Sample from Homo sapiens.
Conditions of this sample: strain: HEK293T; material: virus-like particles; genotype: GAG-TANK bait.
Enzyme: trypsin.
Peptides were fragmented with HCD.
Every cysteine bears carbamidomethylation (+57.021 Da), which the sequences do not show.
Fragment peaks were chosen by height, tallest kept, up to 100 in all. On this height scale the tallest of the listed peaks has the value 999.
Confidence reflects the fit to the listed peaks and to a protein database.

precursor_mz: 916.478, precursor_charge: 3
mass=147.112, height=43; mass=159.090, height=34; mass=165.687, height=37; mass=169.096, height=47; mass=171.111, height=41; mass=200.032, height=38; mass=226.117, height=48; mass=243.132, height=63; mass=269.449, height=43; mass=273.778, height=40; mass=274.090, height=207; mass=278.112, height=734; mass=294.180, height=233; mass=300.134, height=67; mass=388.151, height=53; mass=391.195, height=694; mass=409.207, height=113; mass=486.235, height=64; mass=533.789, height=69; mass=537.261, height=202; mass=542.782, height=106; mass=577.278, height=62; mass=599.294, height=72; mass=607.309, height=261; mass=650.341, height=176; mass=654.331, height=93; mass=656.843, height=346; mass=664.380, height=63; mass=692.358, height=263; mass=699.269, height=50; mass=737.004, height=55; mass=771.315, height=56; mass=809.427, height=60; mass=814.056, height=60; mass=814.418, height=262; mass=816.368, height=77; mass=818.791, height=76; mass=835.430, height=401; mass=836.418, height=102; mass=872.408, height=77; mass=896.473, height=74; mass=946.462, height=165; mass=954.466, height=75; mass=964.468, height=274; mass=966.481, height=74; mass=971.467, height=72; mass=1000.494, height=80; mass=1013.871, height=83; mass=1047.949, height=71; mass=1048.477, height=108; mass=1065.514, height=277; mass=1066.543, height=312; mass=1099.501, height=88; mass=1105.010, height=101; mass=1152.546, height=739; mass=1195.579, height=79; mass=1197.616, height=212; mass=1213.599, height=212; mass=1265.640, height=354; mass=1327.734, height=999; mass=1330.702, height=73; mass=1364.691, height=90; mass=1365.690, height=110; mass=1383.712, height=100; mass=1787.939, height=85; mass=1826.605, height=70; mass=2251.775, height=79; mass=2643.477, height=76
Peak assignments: 1152.55 y10+, 391.20 y3-H2O+, 835.43 y7+, 1265.64 y11+, 1066.54 b10-H2O+, 1065.51 y9+, 964.47 y8+, 294.18 y2+, 1213.60 b11+, 537.26 y4+, 650.34 y5+, 946.46 y8-H2O+, 409.21 y3+, 1365.69 b13-H2O+, 1048.48 y9-NH3+, 1383.71 b13+, 1364.69 y12+, 1195.58 b11-H2O+, 872.41 b8+, 954.47 b9-NH3+, 971.47 b9+, 300.13 b3-H2O+, 243.13 int(LE), 169.10 b2-H2O+, 147.11 y1+, 171.11 int(VA)
Candidates, best first:
#1 VSMPTENIVLEVAVLSTEGQIQDFK | 99%
Calculated mass: 2746.4099 Da; Share of listed intensity explained: 48%; Cleavages seen: 14 of 24; Protein: Adhesion G protein-coupled receptor L2 (ADGRL2, O95490); Location: 661-685; Taxon: Homo sapiens; Residues the ladder does not order: V1-I8, L10-E11, V12-A13, G19-Q20